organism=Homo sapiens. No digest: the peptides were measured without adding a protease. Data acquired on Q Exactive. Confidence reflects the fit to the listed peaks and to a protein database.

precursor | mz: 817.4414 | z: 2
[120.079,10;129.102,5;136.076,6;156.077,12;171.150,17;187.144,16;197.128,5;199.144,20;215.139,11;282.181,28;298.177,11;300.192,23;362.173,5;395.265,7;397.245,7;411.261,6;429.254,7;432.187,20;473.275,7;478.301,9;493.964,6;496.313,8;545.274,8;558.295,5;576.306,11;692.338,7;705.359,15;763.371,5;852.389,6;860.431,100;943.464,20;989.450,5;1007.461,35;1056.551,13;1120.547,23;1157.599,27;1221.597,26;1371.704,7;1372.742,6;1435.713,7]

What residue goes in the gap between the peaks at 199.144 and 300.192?
The distance between the peaks is 101.048, which fits the residue mass of threonine (T), 101.048.

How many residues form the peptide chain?
14 residues in total.

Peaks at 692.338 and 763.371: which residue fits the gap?
The spacing of 71.033 matches alanine (A), whose residue mass is 71.037.

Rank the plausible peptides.
VVTITIM(ox)PAFIFEH
Match confidence: near certain

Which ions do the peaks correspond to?
ion	m/z
y7	860.431
y8	1007.461
b3-H2O	282.181
y10-CH4SO	1157.599
y10	1221.597
y9	1120.547
b3	300.192
b2	199.144
y8-CH4SO	943.464
y3	432.187
a2	171.150
int. TI-CO	187.144
int. PAFIFE	705.359
y9-CH4SO	1056.551
y1	156.077
int. TI	215.139
Imm-F	120.079
y4	545.274
b5-H2O	496.313
b4-H2O	395.265
y5	692.338
y12	1435.713
y6	763.371
y8-H2O	989.450
int. TIM(ox)	362.173
int. TI-H2O	197.128

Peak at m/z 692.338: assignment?
m/z 692.338 corresponds to y5, i.e. the last 5 residues (FIFEH), charge 1+.

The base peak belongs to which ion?
m/z 860.431 is identified as y7, representing the last 7 residues (PAFIFEH), charge 1+.

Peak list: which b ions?
b2 and b3.

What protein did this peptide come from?
Syntenin-1 (SDCBP, O00560), residues 264 to 277.